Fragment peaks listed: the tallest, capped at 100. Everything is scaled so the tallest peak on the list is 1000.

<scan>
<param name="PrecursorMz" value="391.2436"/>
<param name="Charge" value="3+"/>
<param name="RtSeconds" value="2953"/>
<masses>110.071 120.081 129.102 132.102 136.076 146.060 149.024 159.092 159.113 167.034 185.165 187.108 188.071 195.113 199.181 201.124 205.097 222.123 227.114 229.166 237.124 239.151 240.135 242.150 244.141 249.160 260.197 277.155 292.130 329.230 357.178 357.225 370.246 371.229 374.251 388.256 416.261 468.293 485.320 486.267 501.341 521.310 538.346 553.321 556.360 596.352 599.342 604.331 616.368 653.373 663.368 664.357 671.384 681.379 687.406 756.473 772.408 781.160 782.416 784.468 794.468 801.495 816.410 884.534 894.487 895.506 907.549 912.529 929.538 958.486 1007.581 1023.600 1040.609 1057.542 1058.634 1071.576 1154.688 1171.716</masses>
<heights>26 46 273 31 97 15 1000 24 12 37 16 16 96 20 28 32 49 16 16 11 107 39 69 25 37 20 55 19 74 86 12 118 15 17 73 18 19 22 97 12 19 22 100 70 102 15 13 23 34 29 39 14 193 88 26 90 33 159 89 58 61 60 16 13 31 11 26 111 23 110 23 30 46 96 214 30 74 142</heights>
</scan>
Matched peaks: {"b_6": 671.384, "prec": 1171.716, "b_3": 357.225, "b_8": 912.529, "b_5": 556.360, "b_5-H2O": 538.346, "b_4": 485.320, "a_7": 756.473, "a_3": 329.230, "b_7": 784.468, "y_2": 260.197, "b_2": 244.141, "y_5": 616.368, "y_1": 132.102, "b_9-NH3": 1023.600, "b_6-H2O": 653.373, "y_6": 687.406, "b_4-NH3": 468.293, "y_4": 501.341, "y_3": 388.256, "y_3-NH3": 371.229, "b_2-NH3": 227.114, "y_3-H2O": 370.246, "a_8": 884.534, "y_5-NH3": 599.342, "int. DLQ": 357.178, "b_8-NH3": 895.506}
Ranked matches:
* RSLKADLQKL (secure, 99%)
Modified residues: none
Monoisotopic mass: 1170.7085 Da
Share of listed intensity explained: 29%
Cleavages seen: 8 of 9
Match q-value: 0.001
Protein: B-cell receptor-associated protein 31 (BCAP31, P51572)
Position in protein: 182-191
Taxon: Homo sapiens
Order taken from the database: R1-S2
Likely co-fragmented peptide: TYLIQHQRI (3+, m/z 391.22): y_3 416.261, y_4 553.321, y_5 681.379, y_6 794.468, y_7 907.549

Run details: Sample source (organism): Homo sapiens. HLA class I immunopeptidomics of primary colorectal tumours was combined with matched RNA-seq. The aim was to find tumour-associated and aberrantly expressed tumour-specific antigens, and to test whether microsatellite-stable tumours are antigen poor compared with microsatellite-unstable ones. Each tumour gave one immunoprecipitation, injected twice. Recorded for this sample: material: primary tumor tissue (colon); clinical group: colorectal adenocarcinoma; extract: HLA class I peptides (W6/32 immunoprecipitation). Undigested sample; no protease applied. Spectra from Orbitrap Ascend.